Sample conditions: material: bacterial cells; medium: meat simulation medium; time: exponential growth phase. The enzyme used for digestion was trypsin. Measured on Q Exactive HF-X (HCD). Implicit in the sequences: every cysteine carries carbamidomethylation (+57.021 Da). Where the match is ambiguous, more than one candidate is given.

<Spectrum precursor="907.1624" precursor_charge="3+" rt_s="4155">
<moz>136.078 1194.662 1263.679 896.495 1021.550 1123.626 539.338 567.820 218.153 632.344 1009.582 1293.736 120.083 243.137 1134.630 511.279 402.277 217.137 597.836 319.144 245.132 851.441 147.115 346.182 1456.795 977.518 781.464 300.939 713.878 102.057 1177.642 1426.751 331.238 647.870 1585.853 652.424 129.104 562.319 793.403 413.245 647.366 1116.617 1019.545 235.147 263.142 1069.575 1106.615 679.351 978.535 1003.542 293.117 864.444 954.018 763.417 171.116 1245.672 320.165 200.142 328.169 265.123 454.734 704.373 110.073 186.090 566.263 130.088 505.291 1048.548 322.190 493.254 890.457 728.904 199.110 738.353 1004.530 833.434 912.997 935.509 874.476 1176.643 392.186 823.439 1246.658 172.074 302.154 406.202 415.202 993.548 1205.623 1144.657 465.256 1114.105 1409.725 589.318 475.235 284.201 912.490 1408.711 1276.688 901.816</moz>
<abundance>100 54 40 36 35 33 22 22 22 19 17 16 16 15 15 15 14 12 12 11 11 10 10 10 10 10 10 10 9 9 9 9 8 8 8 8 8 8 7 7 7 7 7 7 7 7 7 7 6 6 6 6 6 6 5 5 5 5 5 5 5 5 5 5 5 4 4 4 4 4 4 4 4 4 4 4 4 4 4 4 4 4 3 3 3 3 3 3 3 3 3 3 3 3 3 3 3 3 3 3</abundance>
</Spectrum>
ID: FPTFSTGIGLIEYVANLDEIHAIAK
Confidence in the match: 50%
Also possible: PFTFSTGIGLIEYVANLDEIHAIAK (prob. 50%)
These differ by one swap of neighbours.
Precursor neutral mass: 2718.465 Da
Peak annotations for the leading candidate: 147.115 y1; 218.153 y2; 331.238 y3; 402.277 y4; 539.338 y5; 652.424 y6; 781.464 y7; 896.495 y8; 1009.582 y9; 505.291 y9++; 1123.626 y10; 562.319 y10++; 1194.662 y11; 597.836 y11++; 1293.736 y12; 647.366 y12++; 1456.795 y13; 728.904 y13++; 1585.853 y14; 1114.105 y21++; 245.132 b2; 346.182 b3; 493.254 b4; 738.353 b7; 851.441 b8; 1021.550 b10; 1134.630 b11; 1263.679 b12; 1426.751 b13; 129.104 y1-H2O; 130.088 y1-NH3; 200.142 y2-H2O; 1176.643 y11-H2O; 1177.642 y11-NH3; 589.318 y11-NH3++; 328.169 b3-H2O; 475.235 b4-H2O; 833.434 b8-H2O; 890.457 b9-H2O; 1003.542 b10-H2O; 1116.617 b11-H2O; 1245.672 b12-H2O; 217.137 a2; 465.256 a4; 993.548 a10; 171.116 int(GI); 186.090 int(AN); 199.110 int(PT); 235.147 int(YV-CO); 243.137 int(IE); 263.142 int(YV); 265.123 int(EY-CO); 284.201 int(IGL); 293.117 int(EY); 322.190 int(IHA); 392.186 int(EYV); 406.202 int(IEY); 413.245 int(GLIE); 102.057 imm. E; 110.073 imm. H; 120.083 imm. F; 136.078 imm. Y; 647.870 y12++ iso1